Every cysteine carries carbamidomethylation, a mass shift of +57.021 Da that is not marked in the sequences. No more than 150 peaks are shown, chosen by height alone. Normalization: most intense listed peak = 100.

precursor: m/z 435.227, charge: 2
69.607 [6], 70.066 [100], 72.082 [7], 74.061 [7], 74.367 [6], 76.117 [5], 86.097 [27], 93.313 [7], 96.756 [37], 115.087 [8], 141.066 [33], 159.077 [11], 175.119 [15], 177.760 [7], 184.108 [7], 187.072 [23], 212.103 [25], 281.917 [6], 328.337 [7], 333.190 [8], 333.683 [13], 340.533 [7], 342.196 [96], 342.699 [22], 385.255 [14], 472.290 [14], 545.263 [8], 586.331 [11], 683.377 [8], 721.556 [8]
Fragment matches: y1 at 175.12, y3 at 385.26, y4 at 472.29, y5 at 586.33, y6++ at 342.20, b2 at 187.07, y6-H2O++ at 333.19, y6-NH3++ at 333.68, a2 at 159.08, internal PN-CO at 184.11, internal PN at 212.10, imm P at 70.07, imm L/I at 86.10, y6++ M+1 at 342.70
Matches:
  ADPNSPIR (0.99)
PTMs: none | Calculated monoisotopic mass: 868.4403 Da | Share of listed intensity explained: 70% | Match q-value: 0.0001 | Neutral mass: 868.439 Da | Residues the ladder does not order: A1-D2, P6-I7

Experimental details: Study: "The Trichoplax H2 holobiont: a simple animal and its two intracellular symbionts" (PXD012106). Sample: Trichoplax sp. H2. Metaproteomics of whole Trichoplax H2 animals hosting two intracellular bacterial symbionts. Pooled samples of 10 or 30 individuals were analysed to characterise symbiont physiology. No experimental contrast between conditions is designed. Cleavage enzyme: trypsin. How were the spectra acquired? On Q Exactive, using HCD.